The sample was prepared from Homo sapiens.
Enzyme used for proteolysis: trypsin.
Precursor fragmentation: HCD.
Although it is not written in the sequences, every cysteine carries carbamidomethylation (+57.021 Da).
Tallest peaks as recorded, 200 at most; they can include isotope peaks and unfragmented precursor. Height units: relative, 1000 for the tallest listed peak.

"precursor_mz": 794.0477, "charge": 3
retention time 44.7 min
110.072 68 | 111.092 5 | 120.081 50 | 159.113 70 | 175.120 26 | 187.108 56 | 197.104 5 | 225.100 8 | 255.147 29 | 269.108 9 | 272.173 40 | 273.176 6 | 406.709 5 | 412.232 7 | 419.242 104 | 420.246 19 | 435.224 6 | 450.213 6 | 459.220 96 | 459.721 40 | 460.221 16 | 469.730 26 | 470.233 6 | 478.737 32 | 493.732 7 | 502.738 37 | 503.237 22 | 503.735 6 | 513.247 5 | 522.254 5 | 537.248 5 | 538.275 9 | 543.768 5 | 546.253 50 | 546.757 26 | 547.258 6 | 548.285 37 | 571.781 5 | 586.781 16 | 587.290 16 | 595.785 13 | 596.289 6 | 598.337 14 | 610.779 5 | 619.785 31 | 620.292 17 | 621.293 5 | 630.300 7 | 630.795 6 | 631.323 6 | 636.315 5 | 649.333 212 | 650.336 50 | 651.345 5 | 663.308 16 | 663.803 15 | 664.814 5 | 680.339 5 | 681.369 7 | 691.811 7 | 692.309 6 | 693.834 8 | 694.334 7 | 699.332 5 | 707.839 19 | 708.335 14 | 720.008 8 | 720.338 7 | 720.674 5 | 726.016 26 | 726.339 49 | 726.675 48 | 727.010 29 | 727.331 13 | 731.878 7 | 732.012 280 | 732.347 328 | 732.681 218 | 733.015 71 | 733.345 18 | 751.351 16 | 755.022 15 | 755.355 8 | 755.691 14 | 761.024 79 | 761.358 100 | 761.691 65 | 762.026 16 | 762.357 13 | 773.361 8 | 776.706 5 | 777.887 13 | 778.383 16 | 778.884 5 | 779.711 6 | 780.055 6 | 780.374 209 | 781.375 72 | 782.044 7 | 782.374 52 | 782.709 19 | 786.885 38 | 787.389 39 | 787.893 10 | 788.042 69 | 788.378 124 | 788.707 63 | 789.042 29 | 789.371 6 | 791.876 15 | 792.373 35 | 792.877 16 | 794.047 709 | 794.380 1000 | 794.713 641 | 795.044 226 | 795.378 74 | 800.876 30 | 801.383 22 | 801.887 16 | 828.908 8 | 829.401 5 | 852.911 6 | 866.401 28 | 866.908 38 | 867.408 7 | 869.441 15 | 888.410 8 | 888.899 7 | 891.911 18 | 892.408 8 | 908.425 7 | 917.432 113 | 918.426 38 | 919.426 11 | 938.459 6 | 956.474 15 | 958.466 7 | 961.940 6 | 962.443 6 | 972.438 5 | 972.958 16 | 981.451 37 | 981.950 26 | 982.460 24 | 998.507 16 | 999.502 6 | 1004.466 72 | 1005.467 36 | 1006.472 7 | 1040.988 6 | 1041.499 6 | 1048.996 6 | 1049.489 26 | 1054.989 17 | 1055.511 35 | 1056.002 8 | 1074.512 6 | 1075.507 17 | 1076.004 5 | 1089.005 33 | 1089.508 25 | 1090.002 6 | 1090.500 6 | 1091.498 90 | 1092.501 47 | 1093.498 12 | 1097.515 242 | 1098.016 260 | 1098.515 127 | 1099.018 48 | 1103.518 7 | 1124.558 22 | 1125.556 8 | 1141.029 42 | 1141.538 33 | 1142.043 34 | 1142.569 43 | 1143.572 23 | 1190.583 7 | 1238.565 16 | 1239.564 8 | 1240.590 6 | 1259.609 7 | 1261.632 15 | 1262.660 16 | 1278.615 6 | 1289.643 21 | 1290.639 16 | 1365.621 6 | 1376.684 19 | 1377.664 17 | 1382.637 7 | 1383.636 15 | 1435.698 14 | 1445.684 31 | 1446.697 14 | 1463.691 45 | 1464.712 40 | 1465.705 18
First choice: VSPGTRPTAMGSFSSHMTEFPR (confidence 99%)
Modified residues: none | Formula: C102H158N30O32S2 | Error: +4.7 ppm | Explained intensity: 87% | Species: Homo sapiens
Assignments: y1 175.120, y2 272.173, y3 419.242, y4 548.285, y5 649.333, y6 780.374, y7 917.432, y7++ 459.220, y8 1004.466, y8++ 502.738, y9 1091.498, y9++ 546.253, y10 1238.565, y10++ 619.785, y11++ 663.308, y12 1382.637, y12++ 691.811, y16++ 891.911, y19++ 1048.996, y20++ 1097.515, y20+++ 732.012, y21++ 1141.029, y21+++ 761.024, b2 187.108, b6 598.337, b10 998.507, b12 1142.569, b12++ 571.781, b13 1289.643, b14 1376.684, b15 1463.691, b16++ 800.876, b17++ 866.401, b19++ 981.451, b20++ 1054.989, b21++ 1103.518, y2-NH3 255.147, y5-H2O 631.323, y7-H2O++ 450.213, y8-H2O++ 493.732, y9-H2O++ 537.248, y10-H2O++ 610.779, y20-NH3++ 1089.005, b12-H2O 1124.558, b13-H2O++ 636.315, b15-H2O 1445.684, b16-H2O++ 791.876, b16-NH3++ 792.373, b18-NH3++ 908.425, b19-H2O++ 972.438, a2 159.113, a13 1261.632, a15 1435.698, p-H2O+++ 788.042, p-NH3+++ 788.378, p+++ 794.047, internal SH-CO 197.104, internal SH 225.100, internal HM 269.108, internal PGTR 412.232, imm. H 110.072, imm. F 120.081, y2 isotope 273.176, y3 isotope 420.246, y7++ isotope 459.721, y7++ 2nd isotope 460.221, y8++ isotope 503.237, y8++ 2nd isotope 503.735, y9++ isotope 546.757, y9++ 2nd isotope 547.258, y10++ isotope 620.292, y5 isotope 650.336, y5 2nd isotope 651.345, y11++ isotope 663.803, y12++ isotope 692.309, y20+++ isotope 732.347, y20+++ 2nd isotope 732.681, y20+++ 3rd isotope 733.015, y21+++ isotope 761.358, y21+++ 2nd isotope 761.691, y21+++ 3rd isotope 762.026, y6 isotope 781.375, y6 2nd isotope 782.374, p-NH3+++ isotope 788.707, p-NH3+++ 2nd isotope 789.042, p-NH3+++ 3rd isotope 789.371, b16-NH3++ isotope 792.877, p+++ isotope 794.380, p+++ 2nd isotope 794.713, p+++ 3rd isotope 795.044, b16++ isotope 801.383, b16++ 2nd isotope 801.887, b17++ isotope 866.908, b17++ 2nd isotope 867.408, y16++ isotope 892.408, b19++ isotope 981.950, b19++ 2nd isotope 982.460, b10 isotope 999.502, y8 isotope 1005.467, y8 2nd isotope 1006.472, y20-NH3++ isotope 1089.508, y20-NH3++ 2nd isotope 1090.002, y20-NH3++ 3rd isotope 1090.500, y9 isotope 1092.501, y9 2nd isotope 1093.498, y20++ isotope 1098.016, y20++ 2nd isotope 1098.515, y20++ 3rd isotope 1099.018, b12-H2O isotope 1125.556, y21++ isotope 1141.538, y21++ 2nd isotope 1142.043, b12 isotope 1143.572, y10 isotope 1239.564, b13 isotope 1290.639, b15-H2O isotope 1446.697